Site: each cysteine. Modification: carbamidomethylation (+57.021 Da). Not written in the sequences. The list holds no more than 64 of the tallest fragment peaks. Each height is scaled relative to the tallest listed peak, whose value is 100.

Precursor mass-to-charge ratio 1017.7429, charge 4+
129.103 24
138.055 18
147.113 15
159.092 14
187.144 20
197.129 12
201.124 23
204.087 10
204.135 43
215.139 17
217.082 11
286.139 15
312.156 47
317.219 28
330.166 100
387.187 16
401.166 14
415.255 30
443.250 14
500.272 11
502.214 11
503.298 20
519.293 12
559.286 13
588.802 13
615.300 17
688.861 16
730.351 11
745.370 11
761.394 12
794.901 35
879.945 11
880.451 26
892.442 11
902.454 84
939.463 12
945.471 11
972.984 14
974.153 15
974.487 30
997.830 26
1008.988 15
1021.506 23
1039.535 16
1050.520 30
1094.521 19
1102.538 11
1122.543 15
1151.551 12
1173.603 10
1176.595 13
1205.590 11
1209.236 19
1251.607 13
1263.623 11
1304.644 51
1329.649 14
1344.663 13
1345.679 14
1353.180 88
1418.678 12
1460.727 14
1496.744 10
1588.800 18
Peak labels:
ion	m/z
y1	147.113
y2	204.135
y3	317.219
y4	503.298
y8	1039.535
y9	1176.595
y9++	588.802
y10	1263.623
y11++	688.861
y13	1588.800
y13++	794.901
y17++	972.984
y23++	1304.644
y24++	1353.180
y24+++	902.454
y26++	1460.727
y26+++	974.153
y27+++	997.830
y28+++	1021.506
y29+++	1050.520
y31+++	1122.543
y32+++	1151.551
b2	215.139
b3	330.166
b4	443.250
b5	500.272
b6	615.300
y1-H2O	129.103
y24-NH3++	1344.663
b2-H2O	197.129
b3-H2O	312.156
a2	187.144
a4	415.255
int. LS	201.124
int. TD	217.082
int. DLG	286.139
int. TDLG	387.187
int. DLGD	401.166
Imm-W	159.092
y26+++ M+1	974.487
First choice: LTDLGDSSESAASQPPTPRPDSPATPDLSHNQFFWLGK at M+1, 90%
Bond coverage: 22 of 37
Source protein: Phospholipase D2 (PLD2, O14939)
Location: 472-509
Organism: Homo sapiens
Neutral mass: 4066.942 Da (M+1 peak)
Stretches of unproven order: L1-T2, S8-E9, S13-Q14, P16-D21, S22-T25, P26-D27, N31-F34

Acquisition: The sample was taken from Homo sapiens. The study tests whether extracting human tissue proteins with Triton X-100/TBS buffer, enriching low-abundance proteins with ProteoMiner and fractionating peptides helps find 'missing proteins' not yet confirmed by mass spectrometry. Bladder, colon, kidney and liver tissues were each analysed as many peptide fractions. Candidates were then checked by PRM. Sample conditions: material: kidney tissue; method: LC-MS/MS, Q Exactive HF. The sample was digested using trypsin. The fragmentation method was HCD.